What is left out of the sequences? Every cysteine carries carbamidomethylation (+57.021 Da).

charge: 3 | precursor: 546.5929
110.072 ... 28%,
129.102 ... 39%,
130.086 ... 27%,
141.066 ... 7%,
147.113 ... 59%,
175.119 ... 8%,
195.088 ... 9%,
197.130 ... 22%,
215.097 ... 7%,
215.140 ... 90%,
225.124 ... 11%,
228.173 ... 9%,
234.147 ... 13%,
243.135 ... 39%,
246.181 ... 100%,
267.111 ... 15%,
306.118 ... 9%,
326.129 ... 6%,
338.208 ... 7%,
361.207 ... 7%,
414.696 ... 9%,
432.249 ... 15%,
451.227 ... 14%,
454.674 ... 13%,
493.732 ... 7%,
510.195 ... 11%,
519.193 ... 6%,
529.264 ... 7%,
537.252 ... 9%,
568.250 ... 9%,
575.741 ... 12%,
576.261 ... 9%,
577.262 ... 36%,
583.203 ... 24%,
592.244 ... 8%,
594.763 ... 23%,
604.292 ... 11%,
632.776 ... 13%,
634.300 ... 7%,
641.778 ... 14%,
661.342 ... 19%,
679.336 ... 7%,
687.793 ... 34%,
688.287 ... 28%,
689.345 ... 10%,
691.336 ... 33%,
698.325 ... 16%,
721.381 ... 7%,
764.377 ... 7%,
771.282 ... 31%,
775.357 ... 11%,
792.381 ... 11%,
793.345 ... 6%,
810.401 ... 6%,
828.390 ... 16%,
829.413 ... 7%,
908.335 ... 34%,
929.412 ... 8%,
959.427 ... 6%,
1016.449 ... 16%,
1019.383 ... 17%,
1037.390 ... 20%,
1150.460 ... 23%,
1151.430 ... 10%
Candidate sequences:
1) ELIEHGMHGSDADVK 99%
PTMs: none | Elemental formula: C68H108N20O25S | Precursor error: +3.3 ppm | Bond coverage: 12 of 14 | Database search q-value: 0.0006 | Neutral mass: 1636.757 Da
Peak identities: 246.18 y2, 215.14 a2, 147.11 y1, 243.14 b2, 129.10 y1-H2O, 577.26 y11^2, 687.79 b13-H2O^2, 691.34 y7, 110.07 Imm-H, 130.09 y1-NH3, 594.76 b11-H2O^2, 661.34 b6-H2O, 698.33 y13^2, 828.39 y8, 1016.45 y10, 267.11 int(EH), 432.25 y4, 641.78 y12^2, 632.78 y12-H2O^2, 225.12 b2-H2O, 792.38 b7-H2O, 195.09 int(HG), 228.17 y2-H2O, 414.70 y8^2, 537.25 b10-H2O^2, 568.25 y11-H2O^2, 929.41 b8-H2O, 679.34 b6, 634.30 y6, 338.21 b3-H2O, 361.21 y3, 493.73 b9-H2O^2, 529.26 y5-H2O, 326.13 int(HGM), 959.43 y9

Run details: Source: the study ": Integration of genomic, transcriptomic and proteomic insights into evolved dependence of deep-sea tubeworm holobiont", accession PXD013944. Metaproteomic profiling of the symbiont-bearing trophosome of a methane-seep tubeworm, integrated with symbiont genome and holobiont transcriptome data, to study host-symbiont interdependence. Trophosome tissue from three individuals served as replicates; there are no experimental treatment groups. Experimental condition: organism: Paraescarpia echinospica with endosymbiont; material: trophosome; setting: deep-sea cold seep. Digested with trypsin. MS used: LTQ Orbitrap.